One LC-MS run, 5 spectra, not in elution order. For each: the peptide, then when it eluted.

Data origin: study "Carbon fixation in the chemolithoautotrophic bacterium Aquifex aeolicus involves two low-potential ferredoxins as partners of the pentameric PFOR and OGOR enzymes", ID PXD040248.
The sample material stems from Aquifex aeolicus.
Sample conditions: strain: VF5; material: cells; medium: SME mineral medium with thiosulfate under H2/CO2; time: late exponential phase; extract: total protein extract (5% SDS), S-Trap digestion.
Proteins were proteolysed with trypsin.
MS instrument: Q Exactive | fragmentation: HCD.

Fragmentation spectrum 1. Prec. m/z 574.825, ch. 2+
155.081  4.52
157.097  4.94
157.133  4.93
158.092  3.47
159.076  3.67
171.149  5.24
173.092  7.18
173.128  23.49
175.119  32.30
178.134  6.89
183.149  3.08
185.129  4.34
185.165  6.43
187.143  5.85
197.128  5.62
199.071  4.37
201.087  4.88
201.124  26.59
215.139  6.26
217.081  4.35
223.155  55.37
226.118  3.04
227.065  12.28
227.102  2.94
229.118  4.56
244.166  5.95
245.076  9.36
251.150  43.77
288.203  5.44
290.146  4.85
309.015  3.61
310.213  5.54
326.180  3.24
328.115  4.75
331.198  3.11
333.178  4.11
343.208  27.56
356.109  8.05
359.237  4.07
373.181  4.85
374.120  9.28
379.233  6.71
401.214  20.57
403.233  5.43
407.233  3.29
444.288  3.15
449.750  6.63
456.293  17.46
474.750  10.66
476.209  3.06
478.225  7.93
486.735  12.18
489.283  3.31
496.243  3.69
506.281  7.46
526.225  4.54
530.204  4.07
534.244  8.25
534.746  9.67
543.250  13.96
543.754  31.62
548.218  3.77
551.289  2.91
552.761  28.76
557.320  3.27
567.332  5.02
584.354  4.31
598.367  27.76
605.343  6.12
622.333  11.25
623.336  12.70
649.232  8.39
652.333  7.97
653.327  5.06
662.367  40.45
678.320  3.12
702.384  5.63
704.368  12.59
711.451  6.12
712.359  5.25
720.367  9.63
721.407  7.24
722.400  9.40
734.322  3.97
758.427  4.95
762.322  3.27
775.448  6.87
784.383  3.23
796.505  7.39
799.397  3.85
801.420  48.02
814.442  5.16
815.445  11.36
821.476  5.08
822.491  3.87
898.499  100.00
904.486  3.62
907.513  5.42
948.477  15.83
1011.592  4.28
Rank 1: HLPVILGEDR (prob. 0.98)
Fragment assignments: y1-NH3+ 158.092, y1+ 175.119, a2+ 223.155, b2+ 251.150, y2+ 290.146, int LPV 310.213, y8++ 449.750, y4+ 476.209, y6+ 702.384, y8+ 898.499, y9+ 1011.592
Recorded at 77.5 min

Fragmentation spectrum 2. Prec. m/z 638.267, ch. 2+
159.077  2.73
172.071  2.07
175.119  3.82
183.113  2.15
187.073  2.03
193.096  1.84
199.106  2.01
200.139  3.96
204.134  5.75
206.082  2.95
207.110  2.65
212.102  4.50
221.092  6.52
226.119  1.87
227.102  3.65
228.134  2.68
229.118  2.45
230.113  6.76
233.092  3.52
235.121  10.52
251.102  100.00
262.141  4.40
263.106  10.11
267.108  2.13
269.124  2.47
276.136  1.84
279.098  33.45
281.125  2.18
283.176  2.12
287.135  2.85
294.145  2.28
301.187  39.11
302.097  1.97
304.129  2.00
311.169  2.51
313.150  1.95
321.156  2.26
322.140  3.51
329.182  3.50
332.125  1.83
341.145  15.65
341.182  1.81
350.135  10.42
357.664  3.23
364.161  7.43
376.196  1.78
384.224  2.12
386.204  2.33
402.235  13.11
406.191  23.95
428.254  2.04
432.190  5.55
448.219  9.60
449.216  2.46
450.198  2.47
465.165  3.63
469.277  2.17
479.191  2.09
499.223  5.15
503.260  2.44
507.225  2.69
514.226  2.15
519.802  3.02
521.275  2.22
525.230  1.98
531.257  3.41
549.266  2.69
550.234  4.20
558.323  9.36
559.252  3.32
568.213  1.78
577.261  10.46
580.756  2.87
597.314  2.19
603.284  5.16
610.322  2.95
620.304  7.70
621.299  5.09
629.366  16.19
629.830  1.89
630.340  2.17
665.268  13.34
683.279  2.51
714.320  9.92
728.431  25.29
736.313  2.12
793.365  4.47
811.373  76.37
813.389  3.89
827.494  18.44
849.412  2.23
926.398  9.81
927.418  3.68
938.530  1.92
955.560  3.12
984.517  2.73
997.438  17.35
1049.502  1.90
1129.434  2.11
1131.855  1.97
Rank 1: DYADPHEWDK (prob. 0.99)
Fragment assignments: int AD-CO 159.077, int AD 187.073, int PH 235.121, a2+ 251.102, y2+ 262.141, int HE 267.108, b2+ 279.098, a3+ 322.140, b3-H2O+ 332.125, b3+ 350.135, y5++ 357.664, int PHE 364.161, y6++ 406.191, y3+ 448.219, b4+ 465.165, int DPHE 479.191, y8++ 499.223, y4-H2O+ 559.252, int HEWD 568.213, y4+ 577.261, y9++ 580.756, int PHEWD 665.268, y5+ 714.320, y6-H2O+ 793.365, y6+ 811.373, y7+ 926.398, y8+ 997.438
Recorded at 67.1 min

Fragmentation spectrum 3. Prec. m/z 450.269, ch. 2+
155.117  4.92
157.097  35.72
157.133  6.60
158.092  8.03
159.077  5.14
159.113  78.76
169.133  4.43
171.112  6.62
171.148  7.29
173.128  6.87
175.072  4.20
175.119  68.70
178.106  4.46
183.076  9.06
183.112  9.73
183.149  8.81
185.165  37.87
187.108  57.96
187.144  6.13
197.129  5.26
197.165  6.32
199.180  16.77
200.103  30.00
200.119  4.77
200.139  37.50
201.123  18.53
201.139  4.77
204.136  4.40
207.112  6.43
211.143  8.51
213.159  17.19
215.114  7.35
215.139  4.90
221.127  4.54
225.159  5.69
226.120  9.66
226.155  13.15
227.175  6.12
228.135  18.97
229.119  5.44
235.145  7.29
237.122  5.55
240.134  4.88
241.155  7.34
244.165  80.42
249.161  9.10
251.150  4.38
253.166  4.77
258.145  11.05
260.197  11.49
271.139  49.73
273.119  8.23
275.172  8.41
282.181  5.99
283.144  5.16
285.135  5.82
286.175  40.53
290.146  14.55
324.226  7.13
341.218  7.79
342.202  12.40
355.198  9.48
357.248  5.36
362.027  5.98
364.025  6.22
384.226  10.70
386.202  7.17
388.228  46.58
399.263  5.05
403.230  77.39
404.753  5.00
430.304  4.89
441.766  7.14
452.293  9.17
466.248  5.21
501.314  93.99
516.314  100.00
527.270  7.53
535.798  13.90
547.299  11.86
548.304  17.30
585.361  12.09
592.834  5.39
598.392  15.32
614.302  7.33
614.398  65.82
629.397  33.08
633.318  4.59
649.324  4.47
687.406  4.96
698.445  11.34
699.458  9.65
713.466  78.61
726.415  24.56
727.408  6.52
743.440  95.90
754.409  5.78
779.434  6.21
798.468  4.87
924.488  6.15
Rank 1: GVNLIIDR (prob. 0.99)
Fragment assignments: b2+ 157.097, y1-NH3+ 158.092, y1+ 175.119, b3+ 271.139, y2-NH3+ 273.119, y2+ 290.146, int NLI 341.218, int IID 342.202, b4+ 384.226, y3-NH3+ 386.202, y3+ 403.230, y4+ 516.314, y5+ 629.397, y6-NH3+ 726.415, y6+ 743.440
Recorded at 81.1 min

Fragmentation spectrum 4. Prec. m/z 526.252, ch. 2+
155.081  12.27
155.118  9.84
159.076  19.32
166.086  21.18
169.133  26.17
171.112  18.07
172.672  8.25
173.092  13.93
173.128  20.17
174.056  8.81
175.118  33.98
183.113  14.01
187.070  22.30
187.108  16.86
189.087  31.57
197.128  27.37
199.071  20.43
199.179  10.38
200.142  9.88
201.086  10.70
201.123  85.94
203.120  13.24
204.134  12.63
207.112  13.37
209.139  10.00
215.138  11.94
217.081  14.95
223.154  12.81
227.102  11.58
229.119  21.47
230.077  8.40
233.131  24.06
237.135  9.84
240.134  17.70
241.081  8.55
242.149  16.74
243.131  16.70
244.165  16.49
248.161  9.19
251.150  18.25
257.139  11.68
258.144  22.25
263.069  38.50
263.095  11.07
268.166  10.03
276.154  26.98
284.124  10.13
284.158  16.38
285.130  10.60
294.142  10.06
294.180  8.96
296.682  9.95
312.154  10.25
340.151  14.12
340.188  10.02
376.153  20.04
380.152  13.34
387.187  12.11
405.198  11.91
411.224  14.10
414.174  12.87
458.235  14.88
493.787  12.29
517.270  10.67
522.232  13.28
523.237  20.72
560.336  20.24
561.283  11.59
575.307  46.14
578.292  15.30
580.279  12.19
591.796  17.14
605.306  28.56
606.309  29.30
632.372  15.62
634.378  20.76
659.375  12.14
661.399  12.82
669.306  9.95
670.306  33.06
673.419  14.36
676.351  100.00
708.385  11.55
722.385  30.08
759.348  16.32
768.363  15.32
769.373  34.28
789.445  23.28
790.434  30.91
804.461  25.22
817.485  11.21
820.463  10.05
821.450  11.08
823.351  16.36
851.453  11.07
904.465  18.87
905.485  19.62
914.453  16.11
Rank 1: M[Oxidation]DITGIEEK (prob. 0.99)
Fragment assignments: b2-CH4SO+ 199.071, y2-H2O+ 258.144, b2+ 263.069, y2+ 276.154, b3-CH4SO+ 312.154, b3+ 376.153, y3-H2O+ 387.187, y3+ 405.198, y5+ 575.307, y6+ 676.351, y7+ 789.445, y8+ 904.465
Recorded at 74.9 min

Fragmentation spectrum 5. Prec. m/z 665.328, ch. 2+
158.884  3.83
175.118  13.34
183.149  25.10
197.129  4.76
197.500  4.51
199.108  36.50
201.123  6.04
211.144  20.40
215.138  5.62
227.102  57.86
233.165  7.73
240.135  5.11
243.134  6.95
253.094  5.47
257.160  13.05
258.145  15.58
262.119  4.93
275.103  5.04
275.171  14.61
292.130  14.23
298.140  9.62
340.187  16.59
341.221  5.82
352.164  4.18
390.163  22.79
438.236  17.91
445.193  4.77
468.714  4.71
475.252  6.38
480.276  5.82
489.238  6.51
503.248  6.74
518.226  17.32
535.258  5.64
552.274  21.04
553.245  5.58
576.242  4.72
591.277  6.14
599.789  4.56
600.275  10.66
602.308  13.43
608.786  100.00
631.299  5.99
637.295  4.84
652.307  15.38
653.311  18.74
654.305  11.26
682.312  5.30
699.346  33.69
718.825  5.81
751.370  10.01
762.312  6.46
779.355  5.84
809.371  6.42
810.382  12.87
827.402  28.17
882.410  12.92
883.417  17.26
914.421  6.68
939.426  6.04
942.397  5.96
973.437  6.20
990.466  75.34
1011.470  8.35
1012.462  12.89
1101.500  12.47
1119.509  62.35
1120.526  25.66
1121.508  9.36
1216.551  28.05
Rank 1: LPEYQFNYQK (prob. 0.99)
Fragment assignments: a2+ 183.149, int PE-CO 199.108, b2+ 211.144, int PE 227.102, y2-H2O+ 257.160, y2-NH3+ 258.145, int FN 262.119, y2+ 275.171, int YQ 292.130, b3+ 340.187, int PEY 390.163, y3+ 438.236, a4+ 475.252, b4+ 503.248, int PEYQ 518.226, y4-NH3+ 535.258, y4+ 552.274, y9-NH3++ 600.275, y9++ 608.786, b5+ 631.299, y5-NH3+ 682.312, y5+ 699.346, y6-NH3+ 810.382, y6+ 827.402, y7-NH3+ 973.437, y7+ 990.466, y8-H2O+ 1101.500, y8+ 1119.509, y9+ 1216.551
Recorded at 90.6 min